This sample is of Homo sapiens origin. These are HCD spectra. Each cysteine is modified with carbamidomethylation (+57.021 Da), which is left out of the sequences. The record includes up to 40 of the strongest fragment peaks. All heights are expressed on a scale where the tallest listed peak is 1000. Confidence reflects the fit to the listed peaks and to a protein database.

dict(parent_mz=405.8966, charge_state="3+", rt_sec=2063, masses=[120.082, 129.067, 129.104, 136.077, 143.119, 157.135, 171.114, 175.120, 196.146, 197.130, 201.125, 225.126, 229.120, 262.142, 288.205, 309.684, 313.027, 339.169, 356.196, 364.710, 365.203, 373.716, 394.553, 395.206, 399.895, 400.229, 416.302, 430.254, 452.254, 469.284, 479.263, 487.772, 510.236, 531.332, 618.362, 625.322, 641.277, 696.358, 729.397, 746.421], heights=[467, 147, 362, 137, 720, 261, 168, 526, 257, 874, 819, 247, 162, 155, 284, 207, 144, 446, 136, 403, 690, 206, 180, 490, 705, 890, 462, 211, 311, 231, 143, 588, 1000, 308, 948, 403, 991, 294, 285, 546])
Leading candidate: QLDIQSDKIR, probability 0.99
Calculated monoisotopic mass: 1214.6619 Da; Intensity explained: 56%; Backbone bonds with an ion: 8 of 9; Taxon: Homo sapiens; Measured neutral mass: 1214.668 Da
Assignments:
- 175.120: y1
- 201.125: int. LD-CO
- 225.126: b2-NH3
- 229.120: int. LD
- 288.205: y2
- 309.684: y5++
- 339.169: b3-H2O
- 364.710: y6-H2O++
- 365.203: y6-NH3++
- 373.716: y6++
- 399.895: precursor-H2O+++
- 400.229: precursor-H2O+++ M+1
- 416.302: y3
- 430.254: y7++
- 452.254: b4-H2O
- 479.263: y8-NH3++
- 487.772: y8++
- 531.332: y4
- 618.362: y5
- 729.397: y6-NH3
- 746.421: y6